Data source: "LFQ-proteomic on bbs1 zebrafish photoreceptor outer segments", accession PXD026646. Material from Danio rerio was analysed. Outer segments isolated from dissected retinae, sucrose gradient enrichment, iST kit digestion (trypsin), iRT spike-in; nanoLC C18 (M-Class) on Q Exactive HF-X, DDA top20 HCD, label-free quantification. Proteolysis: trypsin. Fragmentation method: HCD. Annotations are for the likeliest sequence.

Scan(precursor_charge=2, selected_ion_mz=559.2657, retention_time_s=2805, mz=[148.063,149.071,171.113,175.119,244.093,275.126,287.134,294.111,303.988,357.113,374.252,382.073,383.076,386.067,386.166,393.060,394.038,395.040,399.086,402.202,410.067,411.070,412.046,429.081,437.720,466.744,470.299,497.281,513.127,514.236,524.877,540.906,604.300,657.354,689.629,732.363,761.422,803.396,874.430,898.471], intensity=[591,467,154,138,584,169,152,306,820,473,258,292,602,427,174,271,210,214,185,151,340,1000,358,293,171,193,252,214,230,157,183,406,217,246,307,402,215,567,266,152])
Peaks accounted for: 374.252 y3 | 604.300 y5 | 732.363 y6 | 803.396 y7 | 402.202 y7(2+) | 874.430 y8 | 437.720 y8(2+) | 244.093 b3 | 386.166 b5
Best hit: GDAAAQDDARK
Conf.: 99%
Lower-ranked matches: n/a
Chemical formula: C43H72N16O19 | Theoretical neutral mass: 1116.5160 Da | Precursor error: +0.8 ppm | Intensity explained: 22% | Bond coverage: 5 of 10 | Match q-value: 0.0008 | Protein: Guanine nucleotide-binding protein (G protein), alpha transducing activity polypeptide 1 (gnat1, Q90WX6) | Protein's organism: Danio rerio | Observed mass: 1116.517 Da | Cleavage: one end was not made by the enzyme